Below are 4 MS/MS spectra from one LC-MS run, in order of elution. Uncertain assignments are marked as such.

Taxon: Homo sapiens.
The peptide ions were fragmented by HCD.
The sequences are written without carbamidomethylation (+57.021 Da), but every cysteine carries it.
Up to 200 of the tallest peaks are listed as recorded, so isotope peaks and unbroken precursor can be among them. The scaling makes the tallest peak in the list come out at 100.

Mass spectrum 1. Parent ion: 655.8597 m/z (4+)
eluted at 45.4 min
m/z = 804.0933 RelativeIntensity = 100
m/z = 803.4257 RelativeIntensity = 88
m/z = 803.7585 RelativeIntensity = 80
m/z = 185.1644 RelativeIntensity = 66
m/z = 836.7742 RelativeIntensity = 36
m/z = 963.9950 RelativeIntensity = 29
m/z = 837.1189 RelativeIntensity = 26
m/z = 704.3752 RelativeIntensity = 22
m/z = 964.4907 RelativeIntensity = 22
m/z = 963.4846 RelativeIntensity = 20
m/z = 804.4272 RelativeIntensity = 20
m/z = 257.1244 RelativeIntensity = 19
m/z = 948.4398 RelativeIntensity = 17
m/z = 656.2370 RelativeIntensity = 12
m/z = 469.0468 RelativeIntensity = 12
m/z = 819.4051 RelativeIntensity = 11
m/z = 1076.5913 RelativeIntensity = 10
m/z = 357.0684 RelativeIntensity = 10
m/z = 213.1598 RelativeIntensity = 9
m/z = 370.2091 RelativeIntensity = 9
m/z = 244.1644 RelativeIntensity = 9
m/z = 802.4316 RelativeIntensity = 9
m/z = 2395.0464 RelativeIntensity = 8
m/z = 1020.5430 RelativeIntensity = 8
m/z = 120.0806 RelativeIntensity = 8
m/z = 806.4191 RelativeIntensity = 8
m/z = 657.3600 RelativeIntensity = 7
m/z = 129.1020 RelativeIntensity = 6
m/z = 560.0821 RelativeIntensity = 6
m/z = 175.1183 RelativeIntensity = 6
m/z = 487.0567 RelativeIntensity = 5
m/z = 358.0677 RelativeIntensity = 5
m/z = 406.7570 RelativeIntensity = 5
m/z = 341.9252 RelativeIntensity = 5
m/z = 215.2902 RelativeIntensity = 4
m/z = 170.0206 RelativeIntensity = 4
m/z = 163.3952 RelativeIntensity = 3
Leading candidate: IVGAQLIHADKLGEKVEDSTMPIR
Estimated confidence: 0.90
Error: +1.6 ppm
Bonds covered: 7 of 23
Annotated peaks: y1 = 175.1183 | a2 = 185.1644 | b2 = 213.1598 | int. GAQ = 257.1244 | int. GAQL = 370.2091 | y6 = 704.3752 | y22(3+) = 803.4257 | y22(3+) isotope = 803.7585 | y22(3+) 2nd isotope = 804.0933 | y22(3+) 3rd isotope = 804.4272 | y7 = 819.4051 | y8 = 948.4398 | y17(2+) = 963.4846 | y19(2+) = 1076.5913

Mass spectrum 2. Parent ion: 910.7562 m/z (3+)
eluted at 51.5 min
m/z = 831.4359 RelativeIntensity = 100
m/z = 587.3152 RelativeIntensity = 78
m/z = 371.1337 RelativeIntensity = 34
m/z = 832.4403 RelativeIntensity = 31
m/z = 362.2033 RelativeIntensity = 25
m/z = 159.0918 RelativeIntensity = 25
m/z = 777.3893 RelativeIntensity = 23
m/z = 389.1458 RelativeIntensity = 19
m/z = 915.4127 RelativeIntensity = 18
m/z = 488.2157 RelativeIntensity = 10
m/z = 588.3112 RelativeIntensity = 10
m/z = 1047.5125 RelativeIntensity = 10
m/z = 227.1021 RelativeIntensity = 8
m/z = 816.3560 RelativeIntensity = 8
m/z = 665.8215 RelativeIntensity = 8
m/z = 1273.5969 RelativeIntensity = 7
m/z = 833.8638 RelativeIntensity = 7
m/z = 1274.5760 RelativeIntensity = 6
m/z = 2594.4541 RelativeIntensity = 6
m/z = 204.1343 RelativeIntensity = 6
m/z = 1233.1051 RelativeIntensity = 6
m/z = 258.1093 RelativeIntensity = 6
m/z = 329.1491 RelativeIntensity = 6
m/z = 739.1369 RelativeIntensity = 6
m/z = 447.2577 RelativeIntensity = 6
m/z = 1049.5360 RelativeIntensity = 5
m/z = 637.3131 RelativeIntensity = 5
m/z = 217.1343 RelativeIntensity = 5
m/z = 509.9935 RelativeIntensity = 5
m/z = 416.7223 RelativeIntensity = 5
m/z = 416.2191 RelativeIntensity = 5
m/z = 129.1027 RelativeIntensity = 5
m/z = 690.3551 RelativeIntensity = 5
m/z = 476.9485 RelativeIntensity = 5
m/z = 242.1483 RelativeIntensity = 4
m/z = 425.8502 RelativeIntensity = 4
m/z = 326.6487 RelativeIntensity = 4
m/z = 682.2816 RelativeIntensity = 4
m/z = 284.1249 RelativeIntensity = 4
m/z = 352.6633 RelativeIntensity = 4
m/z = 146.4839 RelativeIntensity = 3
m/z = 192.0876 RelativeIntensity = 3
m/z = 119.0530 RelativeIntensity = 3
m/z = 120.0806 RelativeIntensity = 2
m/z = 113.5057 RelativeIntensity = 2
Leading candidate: DSWVQEAVLQEDGPESEPFPQSAGK
Estimated confidence: 0.90
Error: +0.4 ppm
Bonds covered: 11 of 24
Annotated peaks: F immonium = 120.0806 | y1-18 = 129.1027 | W immonium = 159.0918 | y2 = 204.1343 | int. PE = 227.1021 | int. LQ = 242.1483 | int. QE = 258.1093 | int. GPE = 284.1249 | y4 = 362.2033 | b3-18 = 371.1337 | b3 = 389.1458 | y8(2+) = 416.2191 | y8(2+) isotope = 416.7223 | b4 = 488.2157 | y6 = 587.3152 | y12(2+) = 637.3131 | y13(2+) = 665.8215 | b7 = 816.3560 | y8 = 831.4359 | y8 isotope = 832.4403 | b8 = 915.4127 | y10 = 1047.5125 | y12 = 1273.5969

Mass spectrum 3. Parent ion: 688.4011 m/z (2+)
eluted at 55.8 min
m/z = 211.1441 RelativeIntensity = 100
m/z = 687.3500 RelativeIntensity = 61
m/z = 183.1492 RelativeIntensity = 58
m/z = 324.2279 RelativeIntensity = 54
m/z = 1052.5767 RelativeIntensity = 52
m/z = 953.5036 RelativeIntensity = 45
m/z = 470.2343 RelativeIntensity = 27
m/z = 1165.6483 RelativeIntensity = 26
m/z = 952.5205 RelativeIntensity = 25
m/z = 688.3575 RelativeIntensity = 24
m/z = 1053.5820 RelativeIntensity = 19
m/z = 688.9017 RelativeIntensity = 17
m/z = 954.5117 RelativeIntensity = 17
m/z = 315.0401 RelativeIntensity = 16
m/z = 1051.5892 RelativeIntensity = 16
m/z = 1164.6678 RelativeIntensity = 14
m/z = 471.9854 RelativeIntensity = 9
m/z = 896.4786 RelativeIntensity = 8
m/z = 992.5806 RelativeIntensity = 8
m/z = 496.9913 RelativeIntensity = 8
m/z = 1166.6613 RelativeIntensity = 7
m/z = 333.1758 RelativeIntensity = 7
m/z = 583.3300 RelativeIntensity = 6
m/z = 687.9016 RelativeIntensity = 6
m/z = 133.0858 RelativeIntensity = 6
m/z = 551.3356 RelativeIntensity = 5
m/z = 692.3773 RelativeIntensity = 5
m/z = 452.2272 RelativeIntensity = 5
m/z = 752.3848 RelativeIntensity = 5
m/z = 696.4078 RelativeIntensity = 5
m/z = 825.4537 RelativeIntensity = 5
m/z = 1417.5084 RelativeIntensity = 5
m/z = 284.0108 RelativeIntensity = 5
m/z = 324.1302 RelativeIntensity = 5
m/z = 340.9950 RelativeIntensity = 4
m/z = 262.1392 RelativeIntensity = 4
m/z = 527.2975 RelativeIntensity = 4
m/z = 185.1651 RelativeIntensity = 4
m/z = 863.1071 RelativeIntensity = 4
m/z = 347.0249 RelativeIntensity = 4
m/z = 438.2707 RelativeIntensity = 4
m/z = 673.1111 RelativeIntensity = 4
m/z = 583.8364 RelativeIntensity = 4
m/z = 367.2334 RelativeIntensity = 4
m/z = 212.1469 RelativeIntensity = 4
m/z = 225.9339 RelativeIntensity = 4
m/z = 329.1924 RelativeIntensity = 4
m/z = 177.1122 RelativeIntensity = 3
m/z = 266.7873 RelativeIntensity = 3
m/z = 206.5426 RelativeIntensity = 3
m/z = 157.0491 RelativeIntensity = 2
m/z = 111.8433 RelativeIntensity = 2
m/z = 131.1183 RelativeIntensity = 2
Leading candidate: PLIVGAQ(deam)LIHADK
Estimated confidence: 0.99
Error: +0.4 ppm
Bonds covered: 10 of 12
Annotated peaks: a2 = 183.1492 | b2 = 211.1441 | b2 isotope = 212.1469 | y2 = 262.1392 | int. HAD = 324.1302 | b3 = 324.2279 | y3 = 333.1758 | y4-18 = 452.2272 | y4 = 470.2343 | y5 = 583.3300 | y6 = 696.4078 | y7 = 825.4537 | y8 = 896.4786 | y9 = 953.5036 | y9 isotope = 954.5117 | y10 = 1052.5767 | y10 isotope = 1053.5820 | y11 = 1165.6483 | y11 isotope = 1166.6613

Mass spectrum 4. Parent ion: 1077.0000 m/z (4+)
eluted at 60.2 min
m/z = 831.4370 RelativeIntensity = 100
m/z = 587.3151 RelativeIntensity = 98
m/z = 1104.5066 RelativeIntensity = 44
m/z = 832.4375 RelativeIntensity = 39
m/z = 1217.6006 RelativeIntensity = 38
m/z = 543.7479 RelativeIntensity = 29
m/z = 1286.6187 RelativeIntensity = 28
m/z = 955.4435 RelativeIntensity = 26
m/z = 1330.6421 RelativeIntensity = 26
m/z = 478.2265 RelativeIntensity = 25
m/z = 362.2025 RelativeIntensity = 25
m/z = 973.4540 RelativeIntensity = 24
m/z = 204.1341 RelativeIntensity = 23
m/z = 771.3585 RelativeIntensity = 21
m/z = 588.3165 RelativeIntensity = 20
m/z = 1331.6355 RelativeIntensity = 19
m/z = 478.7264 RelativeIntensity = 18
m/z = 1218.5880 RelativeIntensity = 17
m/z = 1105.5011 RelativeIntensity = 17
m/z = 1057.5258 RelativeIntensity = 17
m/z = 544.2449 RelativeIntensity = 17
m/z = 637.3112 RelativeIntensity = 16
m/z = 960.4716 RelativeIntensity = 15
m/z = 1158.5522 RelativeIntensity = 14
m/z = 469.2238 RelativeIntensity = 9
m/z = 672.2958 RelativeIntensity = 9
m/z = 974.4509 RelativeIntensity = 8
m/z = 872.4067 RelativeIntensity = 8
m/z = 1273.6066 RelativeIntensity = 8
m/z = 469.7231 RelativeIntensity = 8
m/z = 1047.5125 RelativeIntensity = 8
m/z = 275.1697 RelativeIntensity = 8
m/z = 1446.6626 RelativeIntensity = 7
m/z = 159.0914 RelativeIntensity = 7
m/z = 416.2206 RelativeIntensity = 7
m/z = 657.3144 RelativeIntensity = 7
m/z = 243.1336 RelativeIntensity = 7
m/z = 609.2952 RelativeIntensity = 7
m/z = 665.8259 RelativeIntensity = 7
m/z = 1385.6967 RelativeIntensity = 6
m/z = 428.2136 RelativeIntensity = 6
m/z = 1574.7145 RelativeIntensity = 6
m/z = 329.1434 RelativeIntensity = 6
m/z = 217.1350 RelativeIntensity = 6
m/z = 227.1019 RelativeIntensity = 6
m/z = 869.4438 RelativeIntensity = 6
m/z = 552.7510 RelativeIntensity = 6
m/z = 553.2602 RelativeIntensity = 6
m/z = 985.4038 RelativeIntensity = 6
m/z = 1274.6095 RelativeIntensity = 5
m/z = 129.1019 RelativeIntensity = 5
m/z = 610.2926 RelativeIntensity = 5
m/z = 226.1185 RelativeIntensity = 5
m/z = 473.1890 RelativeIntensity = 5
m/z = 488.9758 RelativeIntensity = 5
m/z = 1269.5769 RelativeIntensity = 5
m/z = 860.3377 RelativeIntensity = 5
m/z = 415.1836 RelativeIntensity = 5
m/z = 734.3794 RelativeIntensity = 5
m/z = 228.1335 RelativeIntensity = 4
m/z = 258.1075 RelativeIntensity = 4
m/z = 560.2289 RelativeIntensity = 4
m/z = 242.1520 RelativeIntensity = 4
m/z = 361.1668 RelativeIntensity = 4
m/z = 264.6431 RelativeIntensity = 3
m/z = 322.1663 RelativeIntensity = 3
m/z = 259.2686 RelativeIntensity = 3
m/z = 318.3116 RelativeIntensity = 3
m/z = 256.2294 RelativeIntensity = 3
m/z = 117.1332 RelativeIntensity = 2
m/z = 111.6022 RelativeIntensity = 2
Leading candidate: RQEEEVTTMILEDDSWVQEAVLQEDGPESEPFPQSAGK at M+1
Estimated confidence: 0.75
Could also be: RQEEEVTTMILEDDSWVQ(deam)EAVLQEDGPESEPFPQSAGK (0.05); RQEEEVTTMILEDDSWVQEAVLQ(deam)EDGPESEPFPQSAGK (0.05)
Annotated peaks (first sequence): y1-18 = 129.1019 | W immonium = 159.0914 | y2 = 204.1341 | int. PQ = 226.1185 | int. PE = 227.1019 | int. VQ = 228.1335 | int. LE = 243.1336 | int. QE = 258.1075 | y3 = 275.1697 | int. QEA = 329.1434 | y4 = 362.2025 | y8(2+) = 416.2206 | int. VQEA = 428.2136 | int. LEDD = 473.1890 | b8-18(2+) = 478.2265 | b8-18(2+) isotope = 478.7264 | b9-18(2+) = 543.7479 | b9-18(2+) isotope = 544.2449 | b9(2+) = 552.7510 | y6 = 587.3151 | y6 isotope = 588.3165 | b10(2+) = 609.2952 | y12(2+) = 637.3112 | b11-17(2+) = 657.3144 | b11(2+) = 665.8259 | b5 = 672.2958 | y7 = 734.3794 | b6 = 771.3585 | y8 = 831.4370 | y8 isotope = 832.4375 | b7 = 872.4067 | b8-18 = 955.4435 | y9 = 960.4716 | b8 = 973.4540 | b8 isotope = 974.4509 | y10 = 1047.5125 | b9 = 1104.5066 | b9 isotope = 1105.5011 | y11-18 = 1158.5522 | b10 = 1217.6006 | y12 = 1273.6066 | y12 isotope = 1274.6095 | b11 = 1330.6421 | b11 isotope = 1331.6355 | b13 = 1574.7145